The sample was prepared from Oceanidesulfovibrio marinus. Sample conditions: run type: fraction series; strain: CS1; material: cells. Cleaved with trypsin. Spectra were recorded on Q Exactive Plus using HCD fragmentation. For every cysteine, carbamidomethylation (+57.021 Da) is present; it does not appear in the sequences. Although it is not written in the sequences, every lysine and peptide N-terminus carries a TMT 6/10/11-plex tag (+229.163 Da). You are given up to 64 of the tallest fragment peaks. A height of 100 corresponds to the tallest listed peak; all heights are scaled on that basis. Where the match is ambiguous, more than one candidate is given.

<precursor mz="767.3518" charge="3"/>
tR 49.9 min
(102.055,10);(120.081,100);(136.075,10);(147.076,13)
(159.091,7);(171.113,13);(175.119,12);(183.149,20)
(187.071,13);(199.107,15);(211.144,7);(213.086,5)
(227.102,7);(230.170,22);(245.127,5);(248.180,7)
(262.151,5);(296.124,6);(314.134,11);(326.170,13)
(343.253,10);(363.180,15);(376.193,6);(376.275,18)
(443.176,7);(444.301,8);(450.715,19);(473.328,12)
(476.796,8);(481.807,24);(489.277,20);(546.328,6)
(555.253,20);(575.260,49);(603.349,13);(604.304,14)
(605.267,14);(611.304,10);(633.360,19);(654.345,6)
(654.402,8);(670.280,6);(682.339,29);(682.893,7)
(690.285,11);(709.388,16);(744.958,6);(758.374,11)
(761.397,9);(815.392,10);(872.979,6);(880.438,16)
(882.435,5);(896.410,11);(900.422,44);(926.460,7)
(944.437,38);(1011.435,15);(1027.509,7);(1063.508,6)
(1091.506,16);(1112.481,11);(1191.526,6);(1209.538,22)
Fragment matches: 175.119 [y1 +R], 262.151 [y2 +S], 376.193 [y3 +N], 489.277 [y4 +L], 604.304 [y5 +D], 896.410 [y7 +EY], 1011.435 [y8 +D], 1112.481 [y9 +T], 1209.538 [y10 +P], 605.267 [y10^2+], 611.304 [b3 +FM[Oxidation]S], 758.374 [b4 +F], 815.392 [b5 +G], 944.437 [b6 +E], 1091.506 [b7 +F], 245.127 [y2-NH3], 1191.526 [y10-H2O], 880.438 [b6-CH4SO], 1027.509 [b7-CH4SO], 1063.508 [a7], 296.124 [int PTD-H2O], 314.134 [int PTD], 443.176 [int PTDE], 102.055 [E immonium], 120.081 [F immonium], 136.075 [Y immonium], 230.170 [cleaved tag]
Rank 1: FM[Oxidation]SFGEFPTDEYDLNSR
How sure: 0.99
Precursor error: +1.3 ppm; Matched intensity: 46%; Bonds covered: 13 of 16; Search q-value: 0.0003; Specificity: one end was not made by the enzyme; Residues the ladder does not order: F1-S3, E11-Y12